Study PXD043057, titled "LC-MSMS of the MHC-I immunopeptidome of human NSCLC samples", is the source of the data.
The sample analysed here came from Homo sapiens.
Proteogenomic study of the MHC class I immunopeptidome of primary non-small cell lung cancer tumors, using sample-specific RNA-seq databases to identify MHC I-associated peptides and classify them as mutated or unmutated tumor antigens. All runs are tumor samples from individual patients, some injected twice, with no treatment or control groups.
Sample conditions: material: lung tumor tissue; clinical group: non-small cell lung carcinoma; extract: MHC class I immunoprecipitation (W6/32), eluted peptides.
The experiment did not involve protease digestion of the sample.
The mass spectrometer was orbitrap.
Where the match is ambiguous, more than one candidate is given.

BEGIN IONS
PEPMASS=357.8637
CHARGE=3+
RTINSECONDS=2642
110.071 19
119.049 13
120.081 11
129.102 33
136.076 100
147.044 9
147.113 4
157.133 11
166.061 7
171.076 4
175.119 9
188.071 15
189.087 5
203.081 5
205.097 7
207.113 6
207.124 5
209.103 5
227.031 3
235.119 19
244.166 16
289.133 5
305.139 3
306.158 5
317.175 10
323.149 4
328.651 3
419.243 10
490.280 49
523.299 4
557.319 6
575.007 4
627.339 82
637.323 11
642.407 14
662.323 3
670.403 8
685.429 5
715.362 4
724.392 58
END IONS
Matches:
1. YALPHAIMR	very strong, 99%
Elemental formula: C49H78N14O11S
Precursor mass error: -0.2 ppm
Bond coverage: 6 of 8
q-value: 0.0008
Identified fragments: 110.07 = Imm-H; 136.08 = Imm-Y; 175.12 = y1; 207.11 = a2; 207.12 = internal PH-CO; 209.10 = internal HA; 235.12 = internal PH; 289.13 = y2-NH3; 306.16 = y2; 419.24 = y3; 490.28 = y4; 627.34 = y5; 724.39 = y6